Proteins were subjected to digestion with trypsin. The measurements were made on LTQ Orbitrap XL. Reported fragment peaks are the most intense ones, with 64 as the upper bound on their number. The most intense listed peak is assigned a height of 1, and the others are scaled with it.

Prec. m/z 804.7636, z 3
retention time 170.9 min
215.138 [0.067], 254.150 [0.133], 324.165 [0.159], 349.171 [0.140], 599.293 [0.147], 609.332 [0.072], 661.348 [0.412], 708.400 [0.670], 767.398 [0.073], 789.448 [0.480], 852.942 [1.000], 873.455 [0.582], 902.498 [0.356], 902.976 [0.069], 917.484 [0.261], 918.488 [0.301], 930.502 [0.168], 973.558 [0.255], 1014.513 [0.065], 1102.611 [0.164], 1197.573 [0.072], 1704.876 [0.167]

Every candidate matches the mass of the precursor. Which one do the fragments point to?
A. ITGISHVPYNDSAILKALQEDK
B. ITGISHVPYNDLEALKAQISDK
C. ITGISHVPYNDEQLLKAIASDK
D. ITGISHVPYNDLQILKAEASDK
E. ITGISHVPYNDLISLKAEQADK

ITGISHVPYNDLEALKAQISDK, option B. Matched b and y ions per candidate: 8 for A, 13 for B, 9 for C, 10 for D and 10 for E.

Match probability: 0.90
Ions assigned: 852.94 is y15++, 708.40 is b7, 789.45 is y7, 661.35 is y6, 973.56 is y9, 1704.88 is y15, 1102.61 is y10, 324.17 is int(SHV), 599.29 is b11++, 349.17 is y3, 254.15 is b3-H2O, 609.33 is b6, 1197.57 is b11, 902.98 is b17-H2O++, 215.14 is b2, 1014.51 is y18++